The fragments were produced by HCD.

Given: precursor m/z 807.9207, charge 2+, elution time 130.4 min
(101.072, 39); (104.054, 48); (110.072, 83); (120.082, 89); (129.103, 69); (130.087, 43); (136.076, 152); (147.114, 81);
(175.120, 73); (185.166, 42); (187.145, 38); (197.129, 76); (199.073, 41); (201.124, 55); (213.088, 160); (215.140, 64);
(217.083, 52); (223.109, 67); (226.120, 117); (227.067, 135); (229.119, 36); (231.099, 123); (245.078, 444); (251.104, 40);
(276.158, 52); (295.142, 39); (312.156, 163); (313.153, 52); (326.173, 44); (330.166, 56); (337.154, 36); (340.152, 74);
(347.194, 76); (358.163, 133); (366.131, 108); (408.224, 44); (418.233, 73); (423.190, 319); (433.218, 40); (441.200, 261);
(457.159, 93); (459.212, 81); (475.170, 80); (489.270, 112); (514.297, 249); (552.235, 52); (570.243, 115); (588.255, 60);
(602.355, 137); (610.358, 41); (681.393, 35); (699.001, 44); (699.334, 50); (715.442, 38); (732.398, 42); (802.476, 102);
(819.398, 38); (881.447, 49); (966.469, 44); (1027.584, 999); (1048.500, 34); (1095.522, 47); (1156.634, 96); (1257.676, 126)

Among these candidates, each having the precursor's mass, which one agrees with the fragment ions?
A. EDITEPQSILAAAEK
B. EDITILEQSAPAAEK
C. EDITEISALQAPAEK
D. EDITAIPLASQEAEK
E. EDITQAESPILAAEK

A
The number of matched b and y ions is 16 for A, 9 for B, 11 for C, 8 for D and 9 for E.

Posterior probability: 0.99
Explained peaks:
Q immonium	101.072
y1-H2O	129.103
y1-NH3	130.087
y1	147.114
int IT-CO	187.145
int IT-H2O	197.129
int SI	201.124
int TE-H2O	213.088
int IT	215.140
a2	217.083
int PQ	226.120
b2-H2O	227.067
int DI	229.119
int TE	231.099
b2	245.078
y2	276.158
int PQS-H2O	295.142
int PQS	313.153
a3	330.166
b3-H2O	340.152
y3	347.194
b3	358.163
y4	418.233
b4-H2O	441.200
b4	459.212
y5	489.270
y10^2	514.297
b5-H2O	570.243
b5	588.255
y6	602.355
int PQSILA	610.358
y7	715.442
y8	802.476
y10	1027.584
y11	1156.634
y12	1257.676